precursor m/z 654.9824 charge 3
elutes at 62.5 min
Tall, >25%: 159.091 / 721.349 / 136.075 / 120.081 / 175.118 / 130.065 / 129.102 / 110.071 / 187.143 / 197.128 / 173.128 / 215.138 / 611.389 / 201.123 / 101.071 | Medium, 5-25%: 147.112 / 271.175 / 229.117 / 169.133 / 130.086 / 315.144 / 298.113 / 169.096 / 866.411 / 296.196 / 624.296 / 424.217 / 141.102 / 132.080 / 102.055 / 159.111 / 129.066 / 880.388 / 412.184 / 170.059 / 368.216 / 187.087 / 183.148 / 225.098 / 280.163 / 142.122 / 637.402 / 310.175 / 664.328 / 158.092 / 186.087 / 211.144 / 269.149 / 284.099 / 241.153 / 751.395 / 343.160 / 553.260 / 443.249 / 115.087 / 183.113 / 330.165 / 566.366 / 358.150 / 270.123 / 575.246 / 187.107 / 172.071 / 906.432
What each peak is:
147.112 y1 +K
310.175 y2 +Y
424.217 y3 +N
553.260 y4 +E
624.296 y5 +A
721.349 y6 +P
906.432 y8 +GQ
215.138 b2 +IT
443.249 b4 +VE
129.102 y1-H2O
130.086 y1-NH3
197.128 b2-H2O
296.196 b3-H2O
187.143 a2
330.165 internal-TVE
358.150 internal-WNG
412.184 internal-PAEN
575.246 internal-PAENY
101.071 immonium Q
102.055 immonium E
136.075 immonium Y
159.091 immonium W
Proposed sequence: ITVEWQWNGQPAENYK (prob. 99%)
Modified residues: none | Monoisotopic mass: 1961.9272 Da | Explained intensity: 45% | Measured neutral mass: 1961.925 Da

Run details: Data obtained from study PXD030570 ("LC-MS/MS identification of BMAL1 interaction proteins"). Organism of origin: Homo sapiens. Pull-down proteins separated by gel; bands excised and in-gel digested; nanoLC (Easy nLC 1000) coupled to Q Exactive, data-dependent acquisition, MS1 resolution 70,000, m/z 300–1600. The protease used was trypsin. Instrument: Q Exactive; fragmentation: HCD.